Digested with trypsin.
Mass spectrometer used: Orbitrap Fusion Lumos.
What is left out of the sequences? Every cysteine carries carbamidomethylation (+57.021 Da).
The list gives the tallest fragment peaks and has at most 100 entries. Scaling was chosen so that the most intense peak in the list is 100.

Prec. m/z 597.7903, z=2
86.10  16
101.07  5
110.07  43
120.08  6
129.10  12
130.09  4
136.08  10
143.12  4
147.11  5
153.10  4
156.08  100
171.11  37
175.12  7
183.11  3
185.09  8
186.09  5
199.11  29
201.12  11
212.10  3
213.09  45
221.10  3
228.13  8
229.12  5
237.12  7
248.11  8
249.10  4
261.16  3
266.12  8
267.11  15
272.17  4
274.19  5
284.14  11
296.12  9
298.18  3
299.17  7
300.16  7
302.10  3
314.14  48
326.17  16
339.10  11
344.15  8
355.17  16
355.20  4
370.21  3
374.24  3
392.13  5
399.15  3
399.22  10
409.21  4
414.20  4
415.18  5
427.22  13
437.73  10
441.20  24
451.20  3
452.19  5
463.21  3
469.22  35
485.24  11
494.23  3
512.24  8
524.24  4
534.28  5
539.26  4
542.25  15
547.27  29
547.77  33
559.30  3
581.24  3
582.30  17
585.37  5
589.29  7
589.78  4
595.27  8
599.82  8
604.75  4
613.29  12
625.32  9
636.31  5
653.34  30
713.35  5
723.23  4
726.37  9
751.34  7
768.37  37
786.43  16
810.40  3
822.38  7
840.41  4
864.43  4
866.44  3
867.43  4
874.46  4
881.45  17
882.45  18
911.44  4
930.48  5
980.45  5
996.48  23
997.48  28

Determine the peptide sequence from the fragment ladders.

The neutral mass calculated from the precursor m/z 597.7903 and charge 2+ is 1193.566 Da.

y series, read from the C-terminus, beginning at water plus a proton (19.018):
y1 156.08: +137.06 = H
y2 284.14: +128.06 = Q
y3 355.17: +71.03 = A
y4 469.22: +114.05 = N
y5 582.30: +113.08 = L/I
y6 653.34: +71.04 = A
y7 768.37: +115.03 = D
y8 881.45: +113.08 = L/I
y9 996.48: +115.03 = D
Whole peptide (MH+) minus the last y ion: 198.09 = a mass that would fit P + T

b series read N-terminus first; origin at a proton (1.007):
b2 199.11: +198.10 = a mass that would fit P + T
b3 314.14: +115.03 = D
b4 427.22: +113.08 = L/I
b5 542.25: +115.03 = D
b6 613.29: +71.04 = A
b7 726.37: +113.08 = L/I
b8 840.41: +114.04 = N
b9 911.44: +71.03 = A
(MH+ - H2O) less the final b ion: 265.12 = a mass that would fit H + Q

So far the sequence reads (198.10 Da)DLDALNAQH, with masses in place of the unread parts. L stands for leucine or isoleucine, which have the same mass.

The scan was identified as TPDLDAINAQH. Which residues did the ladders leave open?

- TP: calculated 198.100, observed 198.10
Calculated mass 1193.568 Da; observed 1193.566 Da.

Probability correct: 0.99
Fragment ions: 86.10 -> L/I immonium, 101.07 -> Q immonium, 110.07 -> H immonium, 156.08 -> y_1, 171.11 -> a_2, 185.09 -> int. PD-28, 186.09 -> int. NA, 199.11 -> b_2, 201.12 -> int. DL-28, 213.09 -> int. PD, 228.13 -> int. IN, 229.12 -> int. DL, 266.12 -> y_2-18, 267.11 -> y_2-17, 284.14 -> y_2, 296.12 -> b_3-18, 299.17 -> int. AIN, 300.16 -> int. LDA, 314.14 -> b_3, 326.17 -> int. PDL, 344.15 -> int. DLD, 355.17 -> y_3, 370.21 -> int. AINA, 399.22 -> a_4, 409.21 -> b_4-18, 414.20 -> int. DAIN, 415.18 -> int. DLDA, 427.22 -> b_4, 441.20 -> int. PDLD, 451.20 -> y_4-18, 452.19 -> y_4-17, 469.22 -> y_4, 512.24 -> int. PDLDA, 524.24 -> b_5-18, 542.25 -> b_5, 547.27 -> y_10^2, 547.77 -> y_10^2+i, 582.30 -> y_5, 595.27 -> b_6-18, 613.29 -> b_6, 625.32 -> int. PDLDAI, 636.31 -> y_6-17, 653.34 -> y_6, 726.37 -> b_7, 751.34 -> y_7-17, 768.37 -> y_7, 840.41 -> b_8, 864.43 -> y_8-17, 881.45 -> y_8, 882.45 -> y_8+i, 911.44 -> b_9, 996.48 -> y_9, 997.48 -> y_9+i